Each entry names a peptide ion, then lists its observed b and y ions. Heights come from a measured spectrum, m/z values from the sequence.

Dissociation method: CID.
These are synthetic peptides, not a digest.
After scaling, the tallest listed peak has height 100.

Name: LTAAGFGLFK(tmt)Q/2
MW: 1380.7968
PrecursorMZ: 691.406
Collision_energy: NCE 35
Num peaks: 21
286.176 2 b3+
357.213 6 b4+
414.235 4 b5+
484.792 4 y6++
504.334 48 y2+
513.303 8 y7++
548.821 19 y8++
561.303 30 b6+
584.340 15 y9++
618.325 100 b7+
634.864 8 y10++
651.403 82 y3+
731.409 13 b8+
764.487 20 y4+
821.508 79 y5+
878.477 11 b9+
968.577 18 y6+
1025.598 29 y7+
1096.635 4 y8+
1167.672 3 y9+
1235.735 3 b10+

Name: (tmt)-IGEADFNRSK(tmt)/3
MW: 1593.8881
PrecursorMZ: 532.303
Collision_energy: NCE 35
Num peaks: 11
343.254 4 b1+
376.276 4 y1+
400.276 2 b2+
440.764 100 y5++
463.308 10 y2+
566.801 2 b8++
600.355 2 b4+
619.409 5 y3+
626.828 6 y9++
715.382 39 b5+
862.451 2 b6+

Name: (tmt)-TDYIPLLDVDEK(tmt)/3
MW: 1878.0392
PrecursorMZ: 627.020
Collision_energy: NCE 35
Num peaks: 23
331.218 1 b1+
360.210 4 y4++
376.276 40 y1+
417.724 1 y5++
446.245 1 b2+
474.266 9 y6++
505.318 30 y2+
530.808 5 y7++
579.334 100 y8++
609.308 32 b3+
620.345 73 y3+
635.876 1 y9++
717.408 1 y10++
719.414 23 y4+
722.392 72 b4+
774.922 5 y11++
819.445 2 b5+
834.441 46 y5+
932.529 6 b6+
947.525 17 y6+
1045.613 2 b7+
1060.609 2 y7+
1157.661 13 y8+

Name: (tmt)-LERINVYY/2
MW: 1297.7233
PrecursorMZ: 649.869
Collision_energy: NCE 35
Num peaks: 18
343.254 7 b1+
345.145 17 y2+
371.245 3 b4++
414.224 4 y6++
428.266 39 b5++
444.213 3 y3+
472.297 18 b2+
477.800 35 b6++
478.745 21 y7++
558.256 2 y4+
559.332 100 b7++
628.398 12 b3+
741.482 3 b4+
827.441 16 y6+
855.525 9 b5+
954.593 20 b6+
956.484 13 y7+
1117.657 6 b7+

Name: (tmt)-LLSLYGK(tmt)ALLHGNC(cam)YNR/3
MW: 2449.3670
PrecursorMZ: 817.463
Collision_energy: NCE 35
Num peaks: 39
289.162 3 y2+
343.254 24 b1+
392.164 6 y6++
452.225 5 y3+
456.338 18 b2+
460.693 6 y7++
517.235 2 y8++
543.370 17 b3+
573.777 3 y9++
609.296 5 y10++
612.256 6 y4+
617.402 39 b7++
652.921 64 b8++
656.454 17 b4+
709.463 100 b9++
726.299 9 y5+
766.005 58 b10++
783.320 45 y6+
787.925 36 y11++
819.518 3 b5+
834.534 23 b11++
863.045 7 b12++
876.539 6 b6+
897.967 11 y13++
920.066 6 b13++
920.379 50 y7+
954.509 23 y14++
998.025 48 y15++
1000.082 7 b14++
1033.463 26 y8+
1054.567 78 y16++
1081.613 7 b15++
1138.635 53 b16++
1146.547 94 y9+
1217.584 12 y10+
1233.797 2 b7+
1304.834 3 b8+
1417.918 5 b9+
1531.002 5 b10+

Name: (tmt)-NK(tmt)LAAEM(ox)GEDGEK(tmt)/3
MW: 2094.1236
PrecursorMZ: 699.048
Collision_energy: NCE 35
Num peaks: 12
376.276 40 y1+
443.300 40 b4++
478.818 40 b5++
543.340 80 b6++
562.340 100 y3+
616.857 40 b7++
645.368 60 b8++
677.367 60 y4+
709.889 40 b9++
767.403 100 b10++
860.435 60 b12++
863.431 20 y6+

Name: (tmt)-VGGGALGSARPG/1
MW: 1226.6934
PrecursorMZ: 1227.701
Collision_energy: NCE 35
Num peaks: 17
386.260 5 b2+
400.230 2 y4+
443.282 9 b3+
487.262 1 y5+
500.303 21 b4+
544.284 7 y6+
571.340 48 b5+
657.368 7 y7+
684.424 55 b6+
728.405 7 y8+
741.446 42 b7+
785.426 8 y9+
828.478 55 b8+
842.448 10 y10+
899.515 57 b9+
1055.616 100 b10+
1152.669 9 b11+

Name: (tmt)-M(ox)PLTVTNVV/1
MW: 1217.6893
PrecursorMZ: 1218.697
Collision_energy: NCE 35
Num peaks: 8
377.206 6 b1+
587.342 7 b3+
688.390 12 b4+
787.459 30 b5+
842.498 23 y8+
888.506 14 b6+
1002.549 30 b7+
1101.618 100 b8+

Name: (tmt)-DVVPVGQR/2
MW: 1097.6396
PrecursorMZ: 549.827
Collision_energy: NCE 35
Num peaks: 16
175.119 14 y1+
230.137 11 y4++
303.178 2 y2+
328.198 2 y6++
345.197 53 b1+
360.199 5 y3+
444.266 59 b2+
459.267 3 y4+
543.334 100 b3+
556.320 40 y5+
640.387 9 b4+
655.389 34 y6+
739.455 54 b5+
754.457 60 y7+
796.477 18 b6+
924.535 27 b7+